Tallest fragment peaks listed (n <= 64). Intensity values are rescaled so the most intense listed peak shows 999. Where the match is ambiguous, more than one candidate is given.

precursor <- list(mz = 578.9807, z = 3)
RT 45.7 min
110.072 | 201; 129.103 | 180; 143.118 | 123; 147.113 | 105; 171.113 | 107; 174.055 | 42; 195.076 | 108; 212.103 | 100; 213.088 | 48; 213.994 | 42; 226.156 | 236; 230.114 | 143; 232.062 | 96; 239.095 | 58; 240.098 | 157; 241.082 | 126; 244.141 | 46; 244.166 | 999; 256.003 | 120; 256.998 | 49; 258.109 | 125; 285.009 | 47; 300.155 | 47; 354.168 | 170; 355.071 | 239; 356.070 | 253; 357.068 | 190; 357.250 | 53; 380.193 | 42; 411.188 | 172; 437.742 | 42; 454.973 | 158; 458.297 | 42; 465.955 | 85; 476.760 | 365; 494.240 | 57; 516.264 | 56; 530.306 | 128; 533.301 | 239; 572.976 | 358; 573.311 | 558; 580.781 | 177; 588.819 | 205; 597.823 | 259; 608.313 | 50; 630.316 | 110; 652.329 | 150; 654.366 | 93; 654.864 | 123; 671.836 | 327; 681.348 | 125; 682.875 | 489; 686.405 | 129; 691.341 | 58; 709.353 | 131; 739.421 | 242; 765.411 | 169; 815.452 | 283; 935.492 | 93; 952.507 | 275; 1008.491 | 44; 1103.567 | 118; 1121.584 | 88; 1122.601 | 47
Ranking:
1. QELGIELHEEVTLPK [0.99]
Modified residues: none
Error: +0.2 ppm
Matched intensity: 72%
Protein: Translin-associated factor X-interacting protein 1 (TSNAXIP1, Q2TAA8)
Protein's organism: Homo sapiens
Measured neutral mass: 1733.920 Da
Residues whose order the peaks leave open: Q1-E2, E10-V11
Fragment assignments: {"imm(H)": 110.072, "y1-H2O": 129.103, "int(LG-CO)": 143.118, "y1": 147.113, "int(LG)": 171.113, "y2-H2O": 226.156, "a2": 230.114, "b2-H2O": 240.098, "b2-NH3": 241.082, "y2": 244.166, "b2": 258.109, "int(ELG)": 300.155, "b3-NH3": 354.168, "y3": 357.250, "int(ELH)": 380.193, "b4-NH3": 411.188, "y4": 458.297, "y8^2+": 476.760, "b9-H2O^2+": 516.264, "y9^2+": 533.301, "parent-H2O^3+": 572.976, "parent-NH3^3+": 573.311, "b10-H2O^2+": 580.781, "y10-H2O^2+": 588.819, "y10^2+": 597.823, "b11-H2O^2+": 630.316, "b6-H2O": 652.329, "y11^2+": 654.366, "y11^2+ isotope": 654.864, "y12^2+": 682.875, "y6": 686.405, "y13^2+": 739.421, "b7-H2O": 765.411, "y7": 815.452, "y8-NH3": 935.492, "y8": 952.507}

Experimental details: Material from Homo sapiens was analysed. Enzyme: trypsin. Ion dissociation was performed by HCD.